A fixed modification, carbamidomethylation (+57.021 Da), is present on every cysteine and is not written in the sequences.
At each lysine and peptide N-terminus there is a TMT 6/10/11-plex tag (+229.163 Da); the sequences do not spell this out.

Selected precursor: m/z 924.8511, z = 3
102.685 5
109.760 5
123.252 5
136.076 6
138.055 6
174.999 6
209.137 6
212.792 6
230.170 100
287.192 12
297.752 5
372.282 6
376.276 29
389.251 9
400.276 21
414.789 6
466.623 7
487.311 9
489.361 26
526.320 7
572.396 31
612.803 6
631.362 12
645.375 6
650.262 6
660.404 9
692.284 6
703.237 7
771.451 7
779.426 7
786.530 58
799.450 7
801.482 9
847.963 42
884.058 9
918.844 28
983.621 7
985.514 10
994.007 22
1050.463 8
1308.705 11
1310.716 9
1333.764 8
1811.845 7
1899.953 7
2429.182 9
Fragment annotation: 376.276 y1 +K, 489.361 y2 +L, 786.530 y5 +PTV, 572.396 y6++ +K, 801.482 y12++, 287.192 b1 +G, 400.276 b2 +L, 487.311 b3 +S, 631.362 b5 +SG, 799.450 b7 +PA, 985.514 b9 +GE, 994.007 b18++, 372.282 a2, 771.451 a7, 918.844 precursor-H2O+++, 230.170 cleaved tag
Peptide candidates: {"GLSSGPAGEGEGGAGSEKPTVLK": "almost certain, 99%"}
Calculated mass: 2771.5274 Da
Precursor error: +1.5 ppm
Intensity explained: 62%
Bond coverage: 11 of 22
Neutral mass: 2771.531 Da
Order taken from the database: S4-G5, P6-A7, G8-E9, G10-E11, G12-E17, P19-V21

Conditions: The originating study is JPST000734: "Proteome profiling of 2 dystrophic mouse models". Taxon: Mus musculus. Sample conditions: strain: C57BL/6 background; material: tibialis anterior muscle; health: mixed: healthy and Duchenne muscular dystrophy models; multiplexed genotypes: wild type, mdx, mdx52 (3 mice each); fraction: IEF fraction 71. The protease here was trypsin. Instrument: Q Exactive; fragmentation: HCD.